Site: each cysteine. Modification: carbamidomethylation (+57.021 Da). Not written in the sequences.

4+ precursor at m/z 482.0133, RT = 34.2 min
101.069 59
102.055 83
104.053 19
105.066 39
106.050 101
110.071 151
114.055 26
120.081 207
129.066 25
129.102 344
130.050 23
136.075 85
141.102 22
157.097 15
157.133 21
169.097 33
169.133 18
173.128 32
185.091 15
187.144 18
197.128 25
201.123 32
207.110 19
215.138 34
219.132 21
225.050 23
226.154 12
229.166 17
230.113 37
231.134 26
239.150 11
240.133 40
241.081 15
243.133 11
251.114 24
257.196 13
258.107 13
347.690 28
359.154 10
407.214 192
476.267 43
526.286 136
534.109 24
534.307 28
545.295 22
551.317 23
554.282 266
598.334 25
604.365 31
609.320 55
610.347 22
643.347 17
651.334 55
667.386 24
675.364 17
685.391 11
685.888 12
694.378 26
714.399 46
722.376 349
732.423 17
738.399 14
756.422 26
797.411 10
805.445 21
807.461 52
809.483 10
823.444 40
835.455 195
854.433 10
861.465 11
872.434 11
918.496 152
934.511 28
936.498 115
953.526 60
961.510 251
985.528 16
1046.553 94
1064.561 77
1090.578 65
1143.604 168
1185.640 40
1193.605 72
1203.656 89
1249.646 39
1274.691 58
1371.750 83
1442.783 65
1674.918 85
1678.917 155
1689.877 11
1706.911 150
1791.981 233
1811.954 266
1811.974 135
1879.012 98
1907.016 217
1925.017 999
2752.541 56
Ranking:
* [+42.0106]-AHRFPALTQEQKKELS (99%)
Modified residues: acetylation on the N-terminus
Molecular formula: C85H137N25O26
Calculated monoisotopic mass: 1924.0167 Da
Error: +3.9 ppm
Explained intensity: 55%
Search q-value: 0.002
Protein's organism: Homo sapiens
Neutral mass: 1924.024 Da
Order taken from the database: K13-E14
Marked peaks: 102.055 [E immonium], 106.050 [y1], 110.071 [H immonium], 114.055 [b1], 120.081 [F immonium], 201.123 [y2-H2O], 219.132 [y2], 251.114 [b2], 359.154 [int TQE], 407.214 [b3], 476.267 [y4], 526.286 [a4], 554.282 [b4], 604.365 [y5], 651.334 [b5], 694.378 [a6], 722.376 [b6], 732.423 [y6], 807.461 [a7], 835.455 [b7], 861.465 [y7], 918.496 [b8-H2O], 936.498 [b8], 1046.553 [b9-H2O], 1064.561 [b9], 1090.578 [y9], 1185.640 [y10-H2O], 1193.605 [b10], 1203.656 [y10], 1274.691 [y11], 1371.750 [y12], 1674.918 [y14], 1689.877 [b14-NH3], 1811.974 [y15], 1925.017 [precursor]

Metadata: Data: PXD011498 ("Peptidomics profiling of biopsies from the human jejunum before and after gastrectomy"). The sample derives from Homo sapiens. Conditions of this sample: material: jejunum biopsy tissue; extract: peptides, guanidine HCl homogenate, acetonitrile precipitation, HLB solid phase extraction, reduced and alkylated. Digestion: none; peptides measured without protease treatment. Tandem mass spectra were obtained on Q Exactive.